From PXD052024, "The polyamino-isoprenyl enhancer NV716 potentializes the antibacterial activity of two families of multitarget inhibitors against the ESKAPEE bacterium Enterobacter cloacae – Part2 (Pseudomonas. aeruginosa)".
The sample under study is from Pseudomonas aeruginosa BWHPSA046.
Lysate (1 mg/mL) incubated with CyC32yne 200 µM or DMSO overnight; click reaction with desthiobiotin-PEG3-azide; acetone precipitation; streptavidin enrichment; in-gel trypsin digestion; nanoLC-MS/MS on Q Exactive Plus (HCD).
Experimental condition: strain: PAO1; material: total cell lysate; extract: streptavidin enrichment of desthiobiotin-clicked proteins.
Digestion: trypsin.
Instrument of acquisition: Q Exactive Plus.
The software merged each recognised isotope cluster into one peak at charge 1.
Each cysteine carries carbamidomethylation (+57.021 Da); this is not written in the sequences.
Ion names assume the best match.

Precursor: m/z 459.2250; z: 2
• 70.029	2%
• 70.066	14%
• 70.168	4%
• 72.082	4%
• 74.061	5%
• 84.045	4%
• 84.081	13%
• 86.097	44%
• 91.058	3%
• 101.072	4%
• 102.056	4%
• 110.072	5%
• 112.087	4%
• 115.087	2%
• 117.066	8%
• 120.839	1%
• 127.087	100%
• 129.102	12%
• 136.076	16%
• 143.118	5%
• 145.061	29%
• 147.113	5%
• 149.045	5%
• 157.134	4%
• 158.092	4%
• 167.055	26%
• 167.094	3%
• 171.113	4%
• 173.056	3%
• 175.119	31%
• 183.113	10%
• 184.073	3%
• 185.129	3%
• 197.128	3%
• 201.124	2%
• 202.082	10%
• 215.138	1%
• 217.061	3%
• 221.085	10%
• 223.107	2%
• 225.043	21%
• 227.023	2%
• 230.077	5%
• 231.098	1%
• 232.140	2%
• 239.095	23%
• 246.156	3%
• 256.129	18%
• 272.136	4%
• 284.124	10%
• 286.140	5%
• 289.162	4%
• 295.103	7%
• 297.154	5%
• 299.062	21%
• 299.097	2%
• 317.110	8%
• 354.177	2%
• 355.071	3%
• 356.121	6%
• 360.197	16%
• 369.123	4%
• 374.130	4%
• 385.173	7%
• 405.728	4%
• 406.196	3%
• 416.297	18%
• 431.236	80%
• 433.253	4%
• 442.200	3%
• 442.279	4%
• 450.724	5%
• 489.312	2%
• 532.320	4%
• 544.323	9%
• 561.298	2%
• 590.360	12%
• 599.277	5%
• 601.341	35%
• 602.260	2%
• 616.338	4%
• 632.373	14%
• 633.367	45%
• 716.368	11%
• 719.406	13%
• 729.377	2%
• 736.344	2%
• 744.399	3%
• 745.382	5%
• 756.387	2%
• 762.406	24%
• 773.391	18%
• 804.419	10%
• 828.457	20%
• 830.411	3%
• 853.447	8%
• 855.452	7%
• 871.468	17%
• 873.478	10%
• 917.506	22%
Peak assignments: 175.119 -> y1; 289.162 -> y2; 360.197 -> y3; 431.236 -> y4; 544.323 -> y5; 601.341 -> y6; 716.368 -> y7; 773.391 -> y8; 830.411 -> y9; 145.061 -> b2; 202.082 -> b3; 317.110 -> b4; 374.130 -> b5; 158.092 -> y1-NH3; 272.136 -> y2-NH3; 184.073 -> b3-H2O; 299.097 -> b4-H2O; 356.121 -> b5-H2O; 117.066 -> a2; 230.077 -> GGD internal; 286.140 -> DGI internal; 86.097 -> imm(L/I); 112.087 -> imm(R-NH3)
Candidate: SGGDGIAANR - 99%
Molecular formula: C35H60N14O15 | Intensity explained: 33% | Neutral mass: 916.435 Da | Order taken from the database: none